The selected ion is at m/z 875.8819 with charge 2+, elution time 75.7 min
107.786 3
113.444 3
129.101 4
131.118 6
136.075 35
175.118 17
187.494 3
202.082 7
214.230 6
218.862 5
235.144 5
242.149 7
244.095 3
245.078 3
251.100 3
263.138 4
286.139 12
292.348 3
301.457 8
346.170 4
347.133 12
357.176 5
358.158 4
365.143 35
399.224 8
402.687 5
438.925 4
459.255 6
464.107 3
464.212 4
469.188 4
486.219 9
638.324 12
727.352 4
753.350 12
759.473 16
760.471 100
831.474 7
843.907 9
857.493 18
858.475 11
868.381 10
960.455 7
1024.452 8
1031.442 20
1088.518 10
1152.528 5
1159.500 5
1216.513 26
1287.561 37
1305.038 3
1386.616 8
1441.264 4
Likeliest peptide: NSYVAGQYDDAASYAR (prob. 0.90)
Mods: none
Monoisotopic mass: 1749.7594 Da
Precursor error: -5.8 ppm
Share of listed intensity explained: 44%
Bond coverage: 10 of 15
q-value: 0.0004
Taxon: Sus scrofa
Neutral mass: 1749.749 Da
Residues whose order the peaks leave open: N1-S2, A11-A15
Labelled peaks: 136.075 = Y immonium, 175.118 = y1, 202.082 = b2, 235.144 = YV-28 internal, 251.100 = SY internal, 263.138 = YV internal, 347.133 = b3-18, 365.143 = b3, 464.212 = b4, 638.324 = y6, 753.350 = y7, 868.381 = y8, 1031.442 = y9, 1159.500 = y10, 1216.513 = y11, 1287.561 = y12, 1386.616 = y13

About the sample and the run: In terms of species, the sample is from Sus scrofa domesticus. Proteins were proteolysed with trypsin. Data were collected with HCD fragmentation on Q Exactive HF.